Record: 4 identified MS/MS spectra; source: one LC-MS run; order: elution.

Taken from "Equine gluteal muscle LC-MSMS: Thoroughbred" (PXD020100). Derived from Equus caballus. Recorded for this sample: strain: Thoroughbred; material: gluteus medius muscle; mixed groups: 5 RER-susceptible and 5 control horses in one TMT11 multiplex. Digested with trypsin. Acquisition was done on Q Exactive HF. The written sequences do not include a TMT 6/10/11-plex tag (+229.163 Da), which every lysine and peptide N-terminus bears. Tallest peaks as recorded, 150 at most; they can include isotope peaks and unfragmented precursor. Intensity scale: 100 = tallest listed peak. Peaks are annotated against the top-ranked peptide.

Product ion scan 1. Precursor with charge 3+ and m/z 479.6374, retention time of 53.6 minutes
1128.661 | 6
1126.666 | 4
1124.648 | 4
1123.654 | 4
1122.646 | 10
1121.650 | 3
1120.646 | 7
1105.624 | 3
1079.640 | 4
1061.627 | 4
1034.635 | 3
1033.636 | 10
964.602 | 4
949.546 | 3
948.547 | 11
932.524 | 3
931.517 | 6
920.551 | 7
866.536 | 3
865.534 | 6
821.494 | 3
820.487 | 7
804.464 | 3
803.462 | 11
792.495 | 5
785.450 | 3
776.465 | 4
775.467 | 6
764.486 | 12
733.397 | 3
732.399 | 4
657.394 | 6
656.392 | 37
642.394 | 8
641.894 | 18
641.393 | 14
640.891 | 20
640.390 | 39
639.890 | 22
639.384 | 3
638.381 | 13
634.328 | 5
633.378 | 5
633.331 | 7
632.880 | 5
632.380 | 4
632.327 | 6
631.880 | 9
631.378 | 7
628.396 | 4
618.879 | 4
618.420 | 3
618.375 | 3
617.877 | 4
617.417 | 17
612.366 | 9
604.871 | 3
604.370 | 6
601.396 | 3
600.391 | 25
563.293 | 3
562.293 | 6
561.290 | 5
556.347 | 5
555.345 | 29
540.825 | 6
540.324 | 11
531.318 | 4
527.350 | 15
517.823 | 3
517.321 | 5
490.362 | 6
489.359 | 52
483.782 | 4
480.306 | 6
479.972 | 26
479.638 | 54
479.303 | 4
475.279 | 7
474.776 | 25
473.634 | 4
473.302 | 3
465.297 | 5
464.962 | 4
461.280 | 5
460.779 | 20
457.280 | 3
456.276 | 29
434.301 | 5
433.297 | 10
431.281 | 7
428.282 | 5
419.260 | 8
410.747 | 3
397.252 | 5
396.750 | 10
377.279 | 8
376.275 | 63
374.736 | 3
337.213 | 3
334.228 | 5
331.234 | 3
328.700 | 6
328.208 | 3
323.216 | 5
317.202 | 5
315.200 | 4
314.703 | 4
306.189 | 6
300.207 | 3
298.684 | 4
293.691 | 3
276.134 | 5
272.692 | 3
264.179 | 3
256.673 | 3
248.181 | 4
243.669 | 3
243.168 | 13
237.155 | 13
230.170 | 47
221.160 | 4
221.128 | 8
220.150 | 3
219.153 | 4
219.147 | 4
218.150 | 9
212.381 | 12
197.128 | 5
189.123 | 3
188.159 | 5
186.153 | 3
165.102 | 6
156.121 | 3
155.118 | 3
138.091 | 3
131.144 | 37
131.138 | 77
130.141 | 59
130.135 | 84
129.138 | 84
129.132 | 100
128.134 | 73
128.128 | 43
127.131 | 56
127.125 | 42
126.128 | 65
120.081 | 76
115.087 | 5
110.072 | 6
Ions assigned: y1+ +K = 376.275; y2+ +L = 489.359; y3+ +Q = 617.417; y4+ +F = 764.486; y5+ +T = 865.534; y6+ +V = 964.602; b1+ +S = 317.202; b2+ +R = 473.302; b2++ = 237.155; b4++ +VT = 337.213; b5+ +F = 820.487; b5++ = 410.747; b6+ +Q = 948.547; b6++ = 474.776; b7+ +L = 1061.627; b7++ = 531.318; y3-NH3+ = 600.391; b2-NH3+ = 456.276; b3-NH3+ = 555.345; b4-NH3+ = 656.392; b4-H2O++ = 328.208; b4-NH3++ = 328.700; b5-NH3+ = 803.462; b6-NH3+ = 931.517; a5+ = 792.495; a6+ = 920.551; a7+ = 1033.636; precursor-H2O+++ = 473.634; precursor+++ = 479.638; int(FQ) = 276.134; imm(F) = 120.081; tag ion = 230.170; reporter = 126.128; reporter = 127.125; reporter = 127.131; reporter = 128.128; reporter = 128.134; reporter = 129.132; reporter = 129.138; reporter = 130.135; reporter = 130.141; reporter = 131.138; reporter = 131.144; y1+ isotope = 377.279; b2-NH3+ isotope = 457.280; b6++ isotope = 475.279; precursor+++ isotope = 479.972; precursor+++ 2nd isotope = 480.306; y2+ isotope = 490.362; b3-NH3+ isotope = 556.347; y3-NH3+ isotope = 601.396; y3+ isotope = 618.420; b4-NH3+ isotope = 657.394; b5-NH3+ isotope = 804.464; b5+ isotope = 821.494; y5+ isotope = 866.536; b6-NH3+ isotope = 932.524; b6+ isotope = 949.546; a7+ isotope = 1034.635
Top candidate: SRVTFQLK (almost certain)
Calculated mass: 1435.8917 Da
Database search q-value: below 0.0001
Neutral mass: 1435.890 Da

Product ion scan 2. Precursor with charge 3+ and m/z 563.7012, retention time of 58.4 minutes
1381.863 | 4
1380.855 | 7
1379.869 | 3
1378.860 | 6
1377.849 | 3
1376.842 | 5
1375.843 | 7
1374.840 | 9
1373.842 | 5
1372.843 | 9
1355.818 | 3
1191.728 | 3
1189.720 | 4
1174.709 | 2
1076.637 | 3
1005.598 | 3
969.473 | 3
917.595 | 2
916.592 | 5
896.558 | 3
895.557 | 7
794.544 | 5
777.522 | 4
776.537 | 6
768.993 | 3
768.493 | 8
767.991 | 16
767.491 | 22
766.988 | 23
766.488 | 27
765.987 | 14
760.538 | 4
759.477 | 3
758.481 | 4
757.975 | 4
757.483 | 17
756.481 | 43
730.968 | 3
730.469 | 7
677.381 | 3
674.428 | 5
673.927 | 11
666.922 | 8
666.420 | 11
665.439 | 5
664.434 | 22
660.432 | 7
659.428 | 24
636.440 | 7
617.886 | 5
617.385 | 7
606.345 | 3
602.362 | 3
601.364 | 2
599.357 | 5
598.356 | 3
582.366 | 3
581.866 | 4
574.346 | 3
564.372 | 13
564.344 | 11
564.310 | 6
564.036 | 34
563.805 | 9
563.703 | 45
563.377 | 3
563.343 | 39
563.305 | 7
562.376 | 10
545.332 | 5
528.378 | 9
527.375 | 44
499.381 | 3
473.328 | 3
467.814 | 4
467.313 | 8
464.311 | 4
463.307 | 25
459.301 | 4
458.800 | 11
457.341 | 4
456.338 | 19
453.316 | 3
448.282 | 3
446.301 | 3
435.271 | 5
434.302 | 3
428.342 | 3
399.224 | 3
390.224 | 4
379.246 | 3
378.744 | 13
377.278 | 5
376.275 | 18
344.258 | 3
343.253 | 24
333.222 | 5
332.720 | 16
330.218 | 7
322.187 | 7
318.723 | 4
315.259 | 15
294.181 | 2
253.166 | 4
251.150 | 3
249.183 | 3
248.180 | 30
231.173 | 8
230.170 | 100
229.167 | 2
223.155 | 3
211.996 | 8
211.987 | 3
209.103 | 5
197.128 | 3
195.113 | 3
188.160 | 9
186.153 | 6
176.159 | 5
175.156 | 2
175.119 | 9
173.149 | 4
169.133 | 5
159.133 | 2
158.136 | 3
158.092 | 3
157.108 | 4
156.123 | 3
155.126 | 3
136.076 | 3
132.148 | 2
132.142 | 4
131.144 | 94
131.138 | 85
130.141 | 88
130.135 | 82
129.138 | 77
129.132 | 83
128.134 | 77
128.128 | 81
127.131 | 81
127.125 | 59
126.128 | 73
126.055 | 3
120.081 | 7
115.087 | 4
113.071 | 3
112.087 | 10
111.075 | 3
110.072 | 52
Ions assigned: y1+ +K = 376.275; y2+ +S = 463.307; y4+ +PV = 659.428; y4++ = 330.218; y5+ +P = 756.481; y5++ = 378.744; y8++ +HIR = 581.866; y9++ +A = 617.385; y10++ +L = 673.927; b1+ +L = 343.253; b2+ +L = 456.338; b3+ +A = 527.375; b4+ +H = 664.434; b4++ = 332.720; b5+ +I = 777.522; b6++ +R = 467.313; y2-H2O++ = 223.155; y6-NH3+ = 895.557; y6-NH3++ = 448.282; b6-NH3+ = 916.592; b6-NH3++ = 458.800; a1+ = 315.259; a2+ = 428.342; a3+ = 499.381; a4+ = 636.440; precursor+++ = 563.703; int(PV-CO) = 169.133; int(PP) = 195.113; int(PV) = 197.128; int(AH) = 209.103; int(HI) = 251.150; int(PPV) = 294.181; int(LAH) = 322.187; int(LAHI) = 435.271; imm(H) = 110.072; imm(R-NH3) = 112.087; tag ion = 230.170; reporter = 126.128; reporter = 127.125; reporter = 127.131; reporter = 128.128; reporter = 128.134; reporter = 129.132; reporter = 129.138; reporter = 130.135; reporter = 130.141; reporter = 131.138; reporter = 131.144; imm(H) isotope = 111.075; reporter isotope = 132.142; reporter isotope = 132.148; tag ion isotope = 231.173; b4++ isotope = 333.222; b1+ isotope = 344.258; y1+ isotope = 377.278; y5++ isotope = 379.246; b2+ isotope = 457.341; b6-NH3++ isotope = 459.301; y2+ isotope = 464.311; b6++ isotope = 467.814; b3+ isotope = 528.378; precursor+++ isotope = 564.036; precursor+++ 2nd isotope = 564.372; y8++ isotope = 582.366; y9++ isotope = 617.886; y4+ isotope = 660.432; b4+ isotope = 665.439; y10++ isotope = 674.428; y5+ isotope = 757.483; y5+ 2nd isotope = 758.481; y6-NH3+ isotope = 896.558; b6-NH3+ isotope = 917.595
Top candidate: LLAHIRPPVSK (almost certain)
Calculated mass: 1688.0867 Da
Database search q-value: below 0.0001
Neutral mass: 1688.082 Da

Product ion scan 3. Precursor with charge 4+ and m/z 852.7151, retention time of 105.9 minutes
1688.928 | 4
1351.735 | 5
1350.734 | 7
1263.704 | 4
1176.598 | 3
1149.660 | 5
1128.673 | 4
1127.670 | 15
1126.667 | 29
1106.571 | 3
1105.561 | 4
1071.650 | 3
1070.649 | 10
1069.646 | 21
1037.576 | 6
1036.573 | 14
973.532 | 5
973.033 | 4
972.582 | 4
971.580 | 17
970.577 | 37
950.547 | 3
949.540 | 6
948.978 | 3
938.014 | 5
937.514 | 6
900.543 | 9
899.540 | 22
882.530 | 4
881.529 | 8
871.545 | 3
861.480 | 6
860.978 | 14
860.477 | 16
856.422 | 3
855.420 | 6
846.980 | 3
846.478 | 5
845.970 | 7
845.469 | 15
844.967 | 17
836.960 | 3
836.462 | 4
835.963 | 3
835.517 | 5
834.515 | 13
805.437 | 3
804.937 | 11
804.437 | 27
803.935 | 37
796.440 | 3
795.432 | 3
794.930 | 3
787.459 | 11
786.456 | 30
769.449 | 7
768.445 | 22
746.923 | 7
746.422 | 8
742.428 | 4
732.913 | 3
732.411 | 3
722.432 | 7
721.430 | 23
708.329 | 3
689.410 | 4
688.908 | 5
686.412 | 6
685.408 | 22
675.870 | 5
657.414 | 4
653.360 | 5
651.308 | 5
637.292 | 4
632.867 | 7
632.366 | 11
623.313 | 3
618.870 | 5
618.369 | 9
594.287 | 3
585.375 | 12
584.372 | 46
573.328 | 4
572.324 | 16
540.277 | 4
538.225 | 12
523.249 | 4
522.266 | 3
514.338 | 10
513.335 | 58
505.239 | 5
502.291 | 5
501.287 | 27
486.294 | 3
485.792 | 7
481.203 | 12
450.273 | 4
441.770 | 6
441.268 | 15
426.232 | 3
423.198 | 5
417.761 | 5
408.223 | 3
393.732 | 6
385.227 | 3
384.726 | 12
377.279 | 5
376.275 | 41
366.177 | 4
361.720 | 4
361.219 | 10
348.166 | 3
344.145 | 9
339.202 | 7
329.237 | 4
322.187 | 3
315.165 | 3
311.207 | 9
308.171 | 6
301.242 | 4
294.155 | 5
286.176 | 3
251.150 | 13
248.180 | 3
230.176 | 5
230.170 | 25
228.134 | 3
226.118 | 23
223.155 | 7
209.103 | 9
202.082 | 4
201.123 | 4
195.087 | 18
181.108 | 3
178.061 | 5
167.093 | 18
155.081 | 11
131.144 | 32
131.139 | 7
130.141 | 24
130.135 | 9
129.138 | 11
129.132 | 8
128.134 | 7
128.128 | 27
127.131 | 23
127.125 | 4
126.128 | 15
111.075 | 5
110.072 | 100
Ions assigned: y1+ +K = 376.275; y2+ +H = 513.335; y3+ +A = 584.372; y4+ +H = 721.430; y4++ = 361.219; y5+ +L = 834.515; y5++ = 417.761; y6+ +D = 949.540; y7+ +S = 1036.573; y8+ +L = 1149.660; y10+ +SN = 1350.734; y10++ = 675.870; y11++ +L = 732.411; y13++ +GA = 796.440; y14+ +P = 1688.928; y14++ = 844.967; b1+ +V = 329.237; b3+ +GD = 501.287; b4+ +A = 572.324; b5+ +L = 685.408; b6+ +T = 786.456; b7+ +L = 899.540; b8+ +A = 970.577; b9+ +V = 1069.646; b10+ +G = 1126.667; b11++ +H = 632.366; b12++ +L = 688.908; b13++ +D = 746.422; b14++ +D = 803.935; b15++ +L = 860.477; b17++ +PG = 937.514; b18++ +A = 973.033; y14-H2O++ = 835.963; y14-NH3++ = 836.462; b6-H2O+ = 768.445; b7-H2O+ = 881.529; b14-H2O++ = 794.930; a1+ = 301.242; a5+ = 657.414; a7+ = 871.545; int(PG) = 155.081; int(GH-CO) = 167.093; int(HA-CO) = 181.108; int(GH) = 195.087; int(LS) = 201.123; int(SN) = 202.082; int(HA) = 209.103; int(HL-CO) = 223.155; int(PGA) = 226.118; int(NL) = 228.134; int(HL) = 251.150; int(ALT) = 286.176; int(VGH) = 294.155; int(GHL) = 308.171; int(LSN) = 315.165; int(LHA) = 322.187; int(LPGA) = 339.202; int(LDD) = 344.145; int(HLD) = 366.177; int(GHLD) = 423.198; int(PGALS) = 426.232; int(HLDD) = 481.203; int(PGALSN) = 540.277; imm(H) = 110.072; tag ion = 230.170; reporter = 126.128; reporter = 127.125; reporter = 127.131; reporter = 128.128; reporter = 128.134; reporter = 129.132; reporter = 129.138; reporter = 130.135; reporter = 130.141; reporter = 131.139; reporter = 131.144; imm(H) isotope = 111.075; y4++ isotope = 361.720; y1+ isotope = 377.279; b3+ isotope = 502.291; y2+ isotope = 514.338; b4+ isotope = 573.328; y3+ isotope = 585.375; b11++ isotope = 632.867; b5+ isotope = 686.412; b12++ isotope = 689.410; y4+ isotope = 722.432; y11++ isotope = 732.913; b13++ isotope = 746.923; b6-H2O+ isotope = 769.449; b6+ isotope = 787.459; b14-H2O++ isotope = 795.432; b14++ isotope = 804.437; b14++ 2nd isotope = 804.937; b14++ 3rd isotope = 805.437; y5+ isotope = 835.517; y14-NH3++ isotope = 836.960; y14++ isotope = 845.469; y14++ 2nd isotope = 845.970; y14++ 3rd isotope = 846.478; b15++ isotope = 860.978; b15++ 2nd isotope = 861.480; b7-H2O+ isotope = 882.530; b7+ isotope = 900.543; b17++ isotope = 938.014; y6+ isotope = 950.547; b8+ isotope = 971.580; b8+ 2nd isotope = 972.582; b18++ isotope = 973.532; y7+ isotope = 1037.576; b9+ isotope = 1070.649; b9+ 2nd isotope = 1071.650; b10+ isotope = 1127.670; b10+ 2nd isotope = 1128.673; y10+ isotope = 1351.735
Top candidate: VGDALTLAVGHLDDLPGALSNLSDLHAHK (almost certain)
Calculated mass: 3406.8614 Da
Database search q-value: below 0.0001
Neutral mass: 3406.831 Da

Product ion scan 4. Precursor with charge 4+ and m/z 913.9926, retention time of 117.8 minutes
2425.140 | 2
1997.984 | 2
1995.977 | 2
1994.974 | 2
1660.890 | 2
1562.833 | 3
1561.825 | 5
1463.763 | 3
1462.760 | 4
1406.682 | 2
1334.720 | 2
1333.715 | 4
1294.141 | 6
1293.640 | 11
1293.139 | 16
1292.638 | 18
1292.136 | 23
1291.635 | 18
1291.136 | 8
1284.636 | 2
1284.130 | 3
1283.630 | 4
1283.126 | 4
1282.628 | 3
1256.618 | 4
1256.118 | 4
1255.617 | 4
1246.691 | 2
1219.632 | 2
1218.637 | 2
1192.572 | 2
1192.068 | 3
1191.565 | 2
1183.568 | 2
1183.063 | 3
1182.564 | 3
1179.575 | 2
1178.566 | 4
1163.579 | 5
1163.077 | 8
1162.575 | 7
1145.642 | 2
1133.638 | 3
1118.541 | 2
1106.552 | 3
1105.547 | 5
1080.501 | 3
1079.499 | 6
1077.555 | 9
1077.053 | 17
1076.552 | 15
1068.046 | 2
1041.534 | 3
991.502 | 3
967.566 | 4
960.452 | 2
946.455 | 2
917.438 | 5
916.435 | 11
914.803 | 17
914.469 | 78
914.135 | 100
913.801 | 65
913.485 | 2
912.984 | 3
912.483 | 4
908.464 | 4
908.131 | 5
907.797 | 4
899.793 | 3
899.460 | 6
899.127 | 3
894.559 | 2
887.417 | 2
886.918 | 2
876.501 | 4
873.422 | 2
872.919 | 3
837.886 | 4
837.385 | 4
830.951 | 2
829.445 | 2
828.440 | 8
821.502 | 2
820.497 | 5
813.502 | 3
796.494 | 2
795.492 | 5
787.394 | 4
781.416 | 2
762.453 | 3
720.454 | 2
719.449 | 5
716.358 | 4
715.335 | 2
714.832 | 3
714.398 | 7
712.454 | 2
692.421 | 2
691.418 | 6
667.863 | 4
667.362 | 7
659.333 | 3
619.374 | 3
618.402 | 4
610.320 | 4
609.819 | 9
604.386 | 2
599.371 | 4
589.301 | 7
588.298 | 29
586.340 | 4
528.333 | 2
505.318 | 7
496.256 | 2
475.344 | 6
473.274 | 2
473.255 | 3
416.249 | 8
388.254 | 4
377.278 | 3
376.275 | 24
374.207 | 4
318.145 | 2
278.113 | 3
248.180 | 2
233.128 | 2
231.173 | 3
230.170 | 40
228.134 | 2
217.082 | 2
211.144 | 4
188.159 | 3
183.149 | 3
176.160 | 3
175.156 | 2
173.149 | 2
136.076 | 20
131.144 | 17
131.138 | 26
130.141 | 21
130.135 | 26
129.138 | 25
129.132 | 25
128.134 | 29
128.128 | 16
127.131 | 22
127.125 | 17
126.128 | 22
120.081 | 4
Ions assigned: y1+ +K = 376.275; y2+ +V = 475.344; y3+ +E = 604.386; y4+ +S = 691.418; y5+ +A = 762.453; y6+ +N = 876.501; y9+ +SGI = 1133.638; b2+ +EN = 473.255; b3+ +L = 586.340; b4+ +Q = 714.398; b5+ +N = 828.440; b6+ +Y = 991.502; b7+ +N = 1105.547; b8+ +L = 1218.637; a7+ = 1077.555; int(PLY) = 374.207; int(PLYV) = 473.274; imm(Y) = 136.076; tag ion = 230.170; reporter = 126.128; reporter = 127.125; reporter = 127.131; reporter = 128.128; reporter = 128.134; reporter = 129.132; reporter = 129.138; reporter = 130.135; reporter = 130.141; reporter = 131.138; reporter = 131.144; tag ion isotope = 231.173; y1+ isotope = 377.278; y4+ isotope = 692.421; b5+ isotope = 829.445; b7+ isotope = 1106.552; b8+ isotope = 1219.632
Top candidate: ENLQNYNLVTDTPLYVTALQSGINASEVK (almost certain)
Calculated mass: 3651.9402 Da
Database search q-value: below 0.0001
Neutral mass: 3651.941 Da